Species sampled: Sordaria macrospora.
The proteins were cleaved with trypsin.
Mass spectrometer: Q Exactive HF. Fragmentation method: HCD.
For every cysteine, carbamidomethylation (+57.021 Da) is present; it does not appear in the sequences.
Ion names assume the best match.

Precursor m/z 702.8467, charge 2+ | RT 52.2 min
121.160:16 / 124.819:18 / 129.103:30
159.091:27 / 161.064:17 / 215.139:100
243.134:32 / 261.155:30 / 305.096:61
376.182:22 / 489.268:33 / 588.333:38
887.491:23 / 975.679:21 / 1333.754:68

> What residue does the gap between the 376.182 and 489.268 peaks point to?
The gap is 113.086, which matches leucine or isoleucine (L/I), residue mass 113.084.

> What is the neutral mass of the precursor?
1403.679 Da. Working: subtract the proton mass 1.00728 from the m/z, then multiply by 2.

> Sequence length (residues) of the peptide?
Its length is 11 residues.

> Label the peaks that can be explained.
261.155 y2
376.182 y3
489.268 y4
588.333 y5
887.491 y7
243.134 b2
129.103 y1-H2O
215.139 a2
159.091 immonium W

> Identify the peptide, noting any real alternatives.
{"LEDCWLVIDNK": 0.99}

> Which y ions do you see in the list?
y2, y3, y4, y5 and y7.

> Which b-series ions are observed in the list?
b2.